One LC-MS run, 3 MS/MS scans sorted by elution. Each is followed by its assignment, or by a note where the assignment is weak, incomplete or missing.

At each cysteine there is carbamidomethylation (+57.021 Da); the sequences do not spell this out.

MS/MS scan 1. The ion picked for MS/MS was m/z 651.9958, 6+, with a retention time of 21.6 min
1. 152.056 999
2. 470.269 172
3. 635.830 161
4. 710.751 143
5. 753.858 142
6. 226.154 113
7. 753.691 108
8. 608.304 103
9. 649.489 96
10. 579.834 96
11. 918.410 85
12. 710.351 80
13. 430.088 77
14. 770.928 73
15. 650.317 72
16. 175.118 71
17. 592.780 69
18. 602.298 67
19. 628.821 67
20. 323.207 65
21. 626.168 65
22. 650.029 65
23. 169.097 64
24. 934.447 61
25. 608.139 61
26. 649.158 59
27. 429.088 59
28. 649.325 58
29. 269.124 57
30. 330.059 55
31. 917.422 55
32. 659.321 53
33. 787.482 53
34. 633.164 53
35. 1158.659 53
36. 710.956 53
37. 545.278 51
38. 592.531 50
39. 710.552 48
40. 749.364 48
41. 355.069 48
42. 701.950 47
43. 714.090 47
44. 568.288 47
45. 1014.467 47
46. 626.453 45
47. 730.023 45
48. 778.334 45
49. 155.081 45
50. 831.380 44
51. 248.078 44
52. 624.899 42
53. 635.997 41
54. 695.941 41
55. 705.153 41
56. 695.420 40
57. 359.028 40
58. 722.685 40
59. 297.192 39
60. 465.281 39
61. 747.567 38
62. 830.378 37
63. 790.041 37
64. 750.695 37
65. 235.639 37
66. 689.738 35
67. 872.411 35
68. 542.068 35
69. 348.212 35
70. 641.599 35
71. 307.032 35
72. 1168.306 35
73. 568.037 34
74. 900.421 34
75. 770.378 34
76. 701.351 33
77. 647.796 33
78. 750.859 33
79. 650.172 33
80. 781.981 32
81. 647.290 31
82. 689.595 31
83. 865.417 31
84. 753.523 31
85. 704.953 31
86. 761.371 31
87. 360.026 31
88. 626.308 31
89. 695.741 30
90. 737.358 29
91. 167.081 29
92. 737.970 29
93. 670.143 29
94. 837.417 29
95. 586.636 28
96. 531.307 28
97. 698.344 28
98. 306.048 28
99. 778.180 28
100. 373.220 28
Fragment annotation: y1 +R at 175.118; y3 +PT at 373.220; y4 +P at 470.269; y4^2+ at 235.639; y6 +PK at 695.420; y6^2+ at 348.212; y11^2+ at 628.821; y13^2+ +QH at 761.371; y19^2+ at 1014.467; b2 +KP at 226.154; b3 +A at 297.192; b5 +PA at 465.281; b8 +PPK at 787.482; b16^2+ at 770.928; y10-H3PO4^2+ at 531.307; y11-H3PO4 at 1158.659; y11-H3PO4^2+ at 579.834; parent-NH3^6+ at 649.158; parent-NH3^6+ isotope at 649.325; parent-NH3^6+ 2nd isotope at 649.489
Best hit: KPAPAPPKPGNPPPGHPGGQSSSGTSQHPPSLS[Phospho]PKPPTR (prob. 0.75) / KPAPAPPKPGNPPPGHPGGQSSSGTSQHPPS[Phospho]LSPKPPTR (prob. 0.15)
Observed mass: 3905.931 Da

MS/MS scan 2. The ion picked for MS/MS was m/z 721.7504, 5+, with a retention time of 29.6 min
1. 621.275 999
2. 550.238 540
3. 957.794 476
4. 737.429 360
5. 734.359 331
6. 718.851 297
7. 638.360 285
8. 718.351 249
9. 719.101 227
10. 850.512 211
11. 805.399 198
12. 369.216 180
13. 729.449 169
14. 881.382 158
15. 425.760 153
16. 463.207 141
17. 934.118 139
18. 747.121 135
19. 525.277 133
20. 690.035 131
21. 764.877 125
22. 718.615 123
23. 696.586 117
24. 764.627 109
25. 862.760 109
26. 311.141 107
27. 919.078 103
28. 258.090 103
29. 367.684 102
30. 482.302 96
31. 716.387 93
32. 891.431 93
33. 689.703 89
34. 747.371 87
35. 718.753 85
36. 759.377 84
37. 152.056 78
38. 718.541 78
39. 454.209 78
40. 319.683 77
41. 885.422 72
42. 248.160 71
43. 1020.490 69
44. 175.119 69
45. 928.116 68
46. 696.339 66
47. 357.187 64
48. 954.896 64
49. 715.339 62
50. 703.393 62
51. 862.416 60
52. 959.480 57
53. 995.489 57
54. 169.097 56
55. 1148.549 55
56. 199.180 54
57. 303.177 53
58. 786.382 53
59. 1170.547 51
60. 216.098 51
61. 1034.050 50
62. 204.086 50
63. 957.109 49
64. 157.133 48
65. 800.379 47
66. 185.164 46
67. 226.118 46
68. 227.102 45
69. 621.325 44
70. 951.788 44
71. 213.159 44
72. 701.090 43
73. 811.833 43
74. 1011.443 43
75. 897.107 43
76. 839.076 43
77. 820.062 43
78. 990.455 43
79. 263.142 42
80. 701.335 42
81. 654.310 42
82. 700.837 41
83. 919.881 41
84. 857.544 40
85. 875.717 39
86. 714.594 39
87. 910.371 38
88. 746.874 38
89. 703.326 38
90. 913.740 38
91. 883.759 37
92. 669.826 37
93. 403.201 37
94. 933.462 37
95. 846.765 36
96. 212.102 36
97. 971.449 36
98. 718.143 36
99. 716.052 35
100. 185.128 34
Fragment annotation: y1 +R at 175.119; y2 +Q at 303.177; y3 +C at 463.207; y4 +S at 550.238; y5 +A at 621.275; y5^2+ at 311.141; y6 +L at 734.359; y6^2+ at 367.684; y7 +A at 805.399; y7^2+ at 403.201; y8 +Q at 933.462; y9 +S at 1020.490; y11 +GA at 1148.549; y24^3+ at 881.382; y25^3+ +I at 919.078; b3 +KNN at 357.187; b5 +PA at 525.277; b5^2+ at 263.142; b6 +I at 638.360; b6^2+ at 319.683; b7 +V at 737.429; b7^2+ at 369.216; b8 +I at 850.512; b8^2+ at 425.760; b9^2+ +I at 482.302; b24^3+ at 862.416; b25^3+ +S at 891.431; b26^3+ +Q at 934.118; b27^3+ +A at 957.794; b28^3+ +L at 995.489; b2-NH3 at 226.118; parent-H2O^5+ at 718.143; parent-NH3^5+ at 718.351; internal AI-CO at 157.133; internal PA at 169.097; internal AI at 185.128; internal IV-CO at 185.164; internal NP at 212.102; internal IV at 213.159; internal SQ at 216.098
Best hit: KNNPAIVIIGNN[Deamidated]GQIHYDHQNDGASQALASCQR (prob. 0.70) / KNNPAIVIIGN[Deamidated]NGQIHYDHQNDGASQALASCQR (prob. 0.15) / KNNPAIVIIGNNGQIHYDHQN[Deamidated]DGASQALASCQR (prob. 0.10)
Observed mass: 3603.716 Da

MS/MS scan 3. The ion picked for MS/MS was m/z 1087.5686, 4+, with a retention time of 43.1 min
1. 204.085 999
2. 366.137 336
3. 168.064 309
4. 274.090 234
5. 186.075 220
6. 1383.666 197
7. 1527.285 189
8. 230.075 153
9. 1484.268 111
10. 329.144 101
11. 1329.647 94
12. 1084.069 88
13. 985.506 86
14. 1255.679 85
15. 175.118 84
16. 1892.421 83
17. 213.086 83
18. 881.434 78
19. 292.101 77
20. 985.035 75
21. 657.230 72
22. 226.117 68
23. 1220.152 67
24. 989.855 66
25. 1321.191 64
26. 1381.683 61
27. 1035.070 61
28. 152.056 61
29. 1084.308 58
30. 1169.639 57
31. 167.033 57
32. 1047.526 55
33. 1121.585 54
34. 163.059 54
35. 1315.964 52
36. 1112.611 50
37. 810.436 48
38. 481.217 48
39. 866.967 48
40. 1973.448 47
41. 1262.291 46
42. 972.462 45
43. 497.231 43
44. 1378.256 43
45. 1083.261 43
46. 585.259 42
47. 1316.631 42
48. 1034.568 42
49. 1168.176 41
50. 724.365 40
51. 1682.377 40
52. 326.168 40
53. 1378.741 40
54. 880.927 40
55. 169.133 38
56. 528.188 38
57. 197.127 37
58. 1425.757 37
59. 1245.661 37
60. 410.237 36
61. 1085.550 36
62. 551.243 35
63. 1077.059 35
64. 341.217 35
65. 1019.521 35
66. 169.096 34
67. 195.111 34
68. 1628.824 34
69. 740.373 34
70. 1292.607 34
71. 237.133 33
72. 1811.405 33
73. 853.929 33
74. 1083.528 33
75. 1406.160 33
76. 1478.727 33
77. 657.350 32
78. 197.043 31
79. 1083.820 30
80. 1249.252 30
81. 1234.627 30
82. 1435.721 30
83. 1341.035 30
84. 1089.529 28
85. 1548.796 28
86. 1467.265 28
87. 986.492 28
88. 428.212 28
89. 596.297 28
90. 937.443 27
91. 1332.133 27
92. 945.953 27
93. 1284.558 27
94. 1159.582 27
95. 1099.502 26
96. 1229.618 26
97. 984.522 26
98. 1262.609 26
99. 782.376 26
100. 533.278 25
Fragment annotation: y1 +R at 175.118; y14^2+ at 810.436; y15^2+ +I at 866.967; y17^2+ +HV at 985.035; y18^2+ +V at 1034.568; y20^2+ +GV at 1112.611; y21^2+ +N at 1169.639; y22^2+ +T at 1220.152; y23^2+ +A at 1255.679; y24^2+ +M at 1321.191; y31^3+ at 1121.585; b2 +N[Deamidated]N at 230.075; b3 +V at 329.144; b4 +V at 428.212; b13 at 1381.683; b14 +P at 1478.727; b16^2+ +DI at 853.929; y6-NH3 at 782.376; y9-NH3 at 1047.526; b5-H2O at 497.231; b6-H2O at 596.297; b12-H2O at 1234.627; b18-H2O^2+ at 945.953; b32-NH3^2+ at 1682.377; internal EPV at 326.168; internal VLQ at 341.217; y18^2+ isotope at 1035.070
Best hit: N[Deamidated]NVVSVNKEPVAEPDIMATNGVVHVITNVLQPPANRPQER (prob. 0.55) / NN[Deamidated]VVSVNKEPVAEPDIMATNGVVHVITNVLQPPANRPQER (prob. 0.35)
Observed mass: 4346.245 Da

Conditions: Proteins were digested with trypsin. The peptide ions were fragmented by HCD.